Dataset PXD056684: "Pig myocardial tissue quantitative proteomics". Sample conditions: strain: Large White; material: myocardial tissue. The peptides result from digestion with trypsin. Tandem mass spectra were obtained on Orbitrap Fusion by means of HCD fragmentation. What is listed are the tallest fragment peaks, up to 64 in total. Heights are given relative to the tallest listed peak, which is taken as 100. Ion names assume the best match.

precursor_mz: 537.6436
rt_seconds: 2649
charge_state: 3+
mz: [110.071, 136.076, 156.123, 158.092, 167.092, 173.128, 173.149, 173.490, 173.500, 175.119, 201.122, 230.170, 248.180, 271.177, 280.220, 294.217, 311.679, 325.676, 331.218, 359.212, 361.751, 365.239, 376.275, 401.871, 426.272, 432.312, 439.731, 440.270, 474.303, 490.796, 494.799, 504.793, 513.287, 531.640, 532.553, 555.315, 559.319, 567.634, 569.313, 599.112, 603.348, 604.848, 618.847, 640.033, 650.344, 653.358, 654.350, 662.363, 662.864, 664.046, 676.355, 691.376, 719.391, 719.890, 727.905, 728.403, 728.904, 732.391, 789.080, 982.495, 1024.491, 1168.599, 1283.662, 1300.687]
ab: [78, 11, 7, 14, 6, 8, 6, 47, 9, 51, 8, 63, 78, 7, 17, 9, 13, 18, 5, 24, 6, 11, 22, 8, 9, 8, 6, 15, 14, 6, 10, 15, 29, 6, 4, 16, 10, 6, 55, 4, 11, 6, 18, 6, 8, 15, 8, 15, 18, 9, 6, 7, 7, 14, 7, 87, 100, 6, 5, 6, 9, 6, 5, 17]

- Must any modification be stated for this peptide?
  Yes. What should be reported: a TMT 6/10/11-plex tag on the N-terminus and a TMT 6/10/11-plex tag on K1.

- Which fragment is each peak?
  136.076: immonium Y, 158.092: y1-NH3, 175.119: y1, 230.170: cleaved tag, 271.177: y2-NH3, 294.217: b1^2+, 440.270: b3^2+, 474.303: y4, 504.793: b4^2+, 531.640: precursor-H2O^3+, 569.313: b5^2+, 603.348: y5, 618.847: b6^2+, 653.358: b7-H2O^2+, 662.363: b7^2+, 662.864: b7^2+ iso1, 732.391: y6, 1024.491: y8

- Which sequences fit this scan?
  - (tmt)-K(tmt)YEEEVSLR	99%